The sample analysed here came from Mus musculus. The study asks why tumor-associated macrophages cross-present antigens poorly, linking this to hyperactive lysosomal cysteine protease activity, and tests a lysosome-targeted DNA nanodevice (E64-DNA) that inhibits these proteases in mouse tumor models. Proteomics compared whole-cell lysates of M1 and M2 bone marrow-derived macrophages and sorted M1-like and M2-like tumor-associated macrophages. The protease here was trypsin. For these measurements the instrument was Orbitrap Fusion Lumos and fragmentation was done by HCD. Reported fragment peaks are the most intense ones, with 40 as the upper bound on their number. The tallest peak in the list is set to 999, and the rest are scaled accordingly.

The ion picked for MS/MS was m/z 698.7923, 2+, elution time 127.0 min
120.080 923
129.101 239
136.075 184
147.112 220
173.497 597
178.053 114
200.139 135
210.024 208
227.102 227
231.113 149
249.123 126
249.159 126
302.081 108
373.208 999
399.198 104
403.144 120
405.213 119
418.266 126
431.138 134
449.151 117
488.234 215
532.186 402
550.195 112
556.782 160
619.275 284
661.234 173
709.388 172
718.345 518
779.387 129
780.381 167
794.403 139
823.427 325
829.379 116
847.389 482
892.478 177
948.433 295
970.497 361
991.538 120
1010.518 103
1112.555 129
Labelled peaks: y1 at 147.112; y3 at 373.208; y4 at 488.234; y5 at 619.275; y6 at 718.345; y7 at 847.389; y8 at 948.433; b3 at 302.081; b4 at 449.151; b5 at 550.195; y1-18 at 129.101; y7-18 at 829.379; b4-18 at 431.138; b5-18 at 532.186; b6-18 at 661.234; internal-PE at 227.102; internal-TF-18 at 231.113; internal-TF at 249.123; imm F at 120.080
Possible identities:
1) C(+39.99)GTFTEVMDPEK (70%)
Observed mass: 1395.570 Da